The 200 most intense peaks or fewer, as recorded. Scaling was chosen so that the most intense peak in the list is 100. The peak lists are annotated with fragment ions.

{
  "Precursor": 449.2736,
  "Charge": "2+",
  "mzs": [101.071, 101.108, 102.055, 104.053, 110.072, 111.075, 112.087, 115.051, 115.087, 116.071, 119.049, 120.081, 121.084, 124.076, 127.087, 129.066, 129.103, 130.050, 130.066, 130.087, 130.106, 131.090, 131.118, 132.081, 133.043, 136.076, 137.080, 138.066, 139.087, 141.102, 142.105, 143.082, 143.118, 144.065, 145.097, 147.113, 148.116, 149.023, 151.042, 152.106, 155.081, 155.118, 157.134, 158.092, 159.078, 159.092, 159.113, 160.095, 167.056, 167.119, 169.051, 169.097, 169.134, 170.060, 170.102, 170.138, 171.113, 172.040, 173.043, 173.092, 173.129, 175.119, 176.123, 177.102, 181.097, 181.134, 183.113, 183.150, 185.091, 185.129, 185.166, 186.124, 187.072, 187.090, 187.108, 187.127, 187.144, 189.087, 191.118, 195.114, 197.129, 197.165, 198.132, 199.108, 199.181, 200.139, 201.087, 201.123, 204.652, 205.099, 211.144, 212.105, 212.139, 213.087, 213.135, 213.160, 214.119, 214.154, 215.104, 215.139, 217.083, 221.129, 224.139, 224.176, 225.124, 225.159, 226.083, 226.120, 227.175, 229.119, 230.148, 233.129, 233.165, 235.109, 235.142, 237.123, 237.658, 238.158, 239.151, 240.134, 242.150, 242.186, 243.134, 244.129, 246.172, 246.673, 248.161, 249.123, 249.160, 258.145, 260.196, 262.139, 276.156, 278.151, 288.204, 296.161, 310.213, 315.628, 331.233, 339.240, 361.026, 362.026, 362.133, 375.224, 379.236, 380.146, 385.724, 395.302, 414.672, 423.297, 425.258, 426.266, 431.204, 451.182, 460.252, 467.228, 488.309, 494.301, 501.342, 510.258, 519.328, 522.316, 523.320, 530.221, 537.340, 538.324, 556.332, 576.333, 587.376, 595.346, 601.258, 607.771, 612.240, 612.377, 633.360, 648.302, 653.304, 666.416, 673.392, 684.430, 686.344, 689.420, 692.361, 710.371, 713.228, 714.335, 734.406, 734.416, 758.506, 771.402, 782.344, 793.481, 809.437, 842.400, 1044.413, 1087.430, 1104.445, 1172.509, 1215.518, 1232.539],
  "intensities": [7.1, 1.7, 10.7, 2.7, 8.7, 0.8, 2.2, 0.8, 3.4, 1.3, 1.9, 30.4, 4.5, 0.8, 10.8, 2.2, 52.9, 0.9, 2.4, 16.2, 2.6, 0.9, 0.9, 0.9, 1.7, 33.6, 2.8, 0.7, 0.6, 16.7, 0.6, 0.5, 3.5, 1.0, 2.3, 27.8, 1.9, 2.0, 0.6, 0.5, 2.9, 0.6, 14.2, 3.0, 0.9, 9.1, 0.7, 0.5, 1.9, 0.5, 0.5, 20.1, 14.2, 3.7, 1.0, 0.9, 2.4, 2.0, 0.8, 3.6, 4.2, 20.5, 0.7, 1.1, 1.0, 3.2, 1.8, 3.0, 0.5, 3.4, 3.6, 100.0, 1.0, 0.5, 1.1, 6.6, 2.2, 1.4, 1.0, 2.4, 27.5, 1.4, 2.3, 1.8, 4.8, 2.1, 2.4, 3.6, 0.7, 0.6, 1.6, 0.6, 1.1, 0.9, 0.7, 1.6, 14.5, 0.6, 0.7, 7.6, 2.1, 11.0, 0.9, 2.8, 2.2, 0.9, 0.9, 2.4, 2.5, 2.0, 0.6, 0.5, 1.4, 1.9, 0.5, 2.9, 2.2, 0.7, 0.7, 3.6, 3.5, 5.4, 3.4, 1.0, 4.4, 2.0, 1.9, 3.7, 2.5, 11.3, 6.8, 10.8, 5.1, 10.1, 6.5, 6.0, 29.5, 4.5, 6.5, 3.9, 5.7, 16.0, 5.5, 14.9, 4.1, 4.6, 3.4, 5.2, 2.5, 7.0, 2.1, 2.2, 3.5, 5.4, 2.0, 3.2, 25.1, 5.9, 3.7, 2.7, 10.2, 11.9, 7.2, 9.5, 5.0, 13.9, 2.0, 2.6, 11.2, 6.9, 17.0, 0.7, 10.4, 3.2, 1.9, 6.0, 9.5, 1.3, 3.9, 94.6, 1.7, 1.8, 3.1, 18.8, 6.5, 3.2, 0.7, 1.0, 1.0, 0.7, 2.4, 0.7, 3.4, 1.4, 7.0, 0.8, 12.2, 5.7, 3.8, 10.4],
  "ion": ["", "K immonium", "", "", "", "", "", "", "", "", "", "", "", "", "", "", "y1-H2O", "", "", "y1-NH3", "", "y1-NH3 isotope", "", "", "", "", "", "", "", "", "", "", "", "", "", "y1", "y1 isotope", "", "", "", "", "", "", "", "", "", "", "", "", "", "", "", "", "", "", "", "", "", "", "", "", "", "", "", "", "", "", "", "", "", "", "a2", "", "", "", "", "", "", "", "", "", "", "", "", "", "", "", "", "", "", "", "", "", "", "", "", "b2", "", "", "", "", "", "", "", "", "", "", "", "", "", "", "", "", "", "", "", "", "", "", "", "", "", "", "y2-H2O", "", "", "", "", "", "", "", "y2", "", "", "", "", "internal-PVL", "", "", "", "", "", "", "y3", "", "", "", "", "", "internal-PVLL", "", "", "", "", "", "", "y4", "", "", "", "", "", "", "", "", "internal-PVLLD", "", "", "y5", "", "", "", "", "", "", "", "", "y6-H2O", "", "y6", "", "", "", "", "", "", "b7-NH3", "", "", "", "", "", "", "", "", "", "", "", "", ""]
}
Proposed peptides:
* NVPVLLDK (99%)
PTMs: none | Elemental formula: C41H72N10O12 | Calculated mass: 896.5331 Da | Error: -0.5 ppm | Share of listed intensity explained: 36% | Backbone bonds with an ion: 6 of 7 | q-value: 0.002 | Protein: Fatty acyl CoA synthetase, putative (Tb10.70.4200, Q38BS1) | Neutral mass: 896.533 Da | Order not shown by the fragments: N1-V2

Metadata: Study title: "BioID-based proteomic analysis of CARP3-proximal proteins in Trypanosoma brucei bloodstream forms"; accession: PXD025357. In terms of species, the sample is from Trypanosoma brucei. The sample: material: cells; time: bloodstream form. Protease: trypsin. Instrument for these spectra: Q Exactive. The peak lists were processed by MaxQuant, which moves fragments of known charge to their 1+ m/z.